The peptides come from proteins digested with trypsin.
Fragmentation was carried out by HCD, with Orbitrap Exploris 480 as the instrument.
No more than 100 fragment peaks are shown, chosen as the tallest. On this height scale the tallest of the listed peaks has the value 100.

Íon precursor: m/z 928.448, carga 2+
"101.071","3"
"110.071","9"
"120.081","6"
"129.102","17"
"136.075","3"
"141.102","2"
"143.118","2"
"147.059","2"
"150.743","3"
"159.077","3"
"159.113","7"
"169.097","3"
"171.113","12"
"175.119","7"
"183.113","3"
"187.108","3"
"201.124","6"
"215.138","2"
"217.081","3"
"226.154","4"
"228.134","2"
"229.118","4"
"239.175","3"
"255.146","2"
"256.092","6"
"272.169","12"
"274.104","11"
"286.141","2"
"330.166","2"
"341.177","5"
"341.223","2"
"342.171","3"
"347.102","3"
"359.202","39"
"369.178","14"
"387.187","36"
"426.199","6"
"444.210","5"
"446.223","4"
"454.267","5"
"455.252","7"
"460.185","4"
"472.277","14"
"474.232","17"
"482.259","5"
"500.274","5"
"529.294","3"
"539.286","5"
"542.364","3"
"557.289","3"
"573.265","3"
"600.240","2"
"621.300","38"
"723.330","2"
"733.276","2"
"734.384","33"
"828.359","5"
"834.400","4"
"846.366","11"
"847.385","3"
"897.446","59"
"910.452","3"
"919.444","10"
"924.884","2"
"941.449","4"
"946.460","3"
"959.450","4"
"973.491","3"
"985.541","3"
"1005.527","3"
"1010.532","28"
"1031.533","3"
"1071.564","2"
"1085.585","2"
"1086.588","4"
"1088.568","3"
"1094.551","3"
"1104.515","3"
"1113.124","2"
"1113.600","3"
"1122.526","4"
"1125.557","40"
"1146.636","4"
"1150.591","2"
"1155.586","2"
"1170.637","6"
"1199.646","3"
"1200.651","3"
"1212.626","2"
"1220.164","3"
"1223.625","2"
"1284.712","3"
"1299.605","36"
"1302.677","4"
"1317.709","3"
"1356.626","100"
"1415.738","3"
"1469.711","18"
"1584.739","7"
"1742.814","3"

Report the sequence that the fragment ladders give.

With a charge of 2+, the precursor at m/z 928.448 amounts to 1854.881 Da as a neutral molecule.

The y ions, taken from the C-terminus, build up from water plus a proton (19.018):
y1 175.119: +156.101 = R
y2 272.169: +97.050 = P
y3 359.202: +87.033 = S
y4 474.232: +115.030 = D
y5 621.300: +147.068 = F
y6 734.384: +113.084 = L/I
y7 897.446: +163.062 = Y
y8 1010.532: +113.086 = L/I
y9 1125.557: +115.025 = D
y? 1299.605: +174.048 = a gap consistent with A + C, or S + S
y? 1356.626: +57.021 = G
y? 1469.711: +113.085 = L/I
y? 1742.814: +273.103 = a gap consistent with S + W
Whole peptide (MH+) minus the last y ion: 113.07 = L/I

Series: b; read from: N-terminus; start: a proton (1.007):
b2 171.113: +170.106 = a gap consistent with A + V, or G + L/I
b4 387.187: +216.074 = a gap consistent with C + L/I, or D + T, or E + S
b5 500.274: +113.087 = L/I
b6 557.289: +57.015 = G
b8 846.366: +289.077 = a gap consistent with C + W
b9 959.450: +113.084 = L/I
b? 1584.739: +625.289 = residues left unassigned
The gap from the last b ion to the whole peptide (MH+, less water) is 253.14, which corresponds to a gap consistent with P + R

Joining the ladders at b 171.113 and y 1742.814: 57.03 = G

Combined: LG{216.074}LG{174.048}DLYLFDSPR. These steps give only the mass of each gap. Each L may be isoleucine.

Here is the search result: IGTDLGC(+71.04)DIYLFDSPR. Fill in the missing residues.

216.074 = TD (calculated 216.075)
174.048 = C(+71.04) (calculated 174.046)
The peptide's calculated mass is 1854.882 Da.

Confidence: high, 90%
Fragment ions: 175.119 -> y1 +R; 272.169 -> y2 +P; 359.202 -> y3 +S; 474.232 -> y4 +D; 621.300 -> y5 +F; 734.384 -> y6 +L; 897.446 -> y7 +Y; 1010.532 -> y8 +I; 1125.557 -> y9 +D; 1299.605 -> y10 +C(+71.04); 1356.626 -> y11 +G; 1469.711 -> y12 +L; 1742.814 -> y15 +GTD; 171.113 -> b2 +IG; 387.187 -> b4 +TD; 500.274 -> b5 +L; 557.289 -> b6 +G; 846.366 -> b8 +C(+71.04)D; 959.450 -> b9 +I; 1584.739 -> b14; 255.146 -> y2-NH3; 369.178 -> b4-H2O; 482.259 -> b5-H2O; 539.286 -> b6-H2O; 828.359 -> b8-H2O; 143.118 -> a2; 472.277 -> a5; 529.294 -> a6; 919.444 -> parent-H2O²⁺; 159.077 -> int GT; 201.124 -> int DL-CO; 217.081 -> int TD; 229.118 -> int DL; 256.092 -> int GTD-H2O; 274.104 -> int GTD; 286.141 -> int DLG; 330.166 -> int TDL; 347.102 -> int GC(+71.04)D; 460.185 -> int DLGC(+71.04); 120.081 -> immonium F; 136.075 -> immonium Y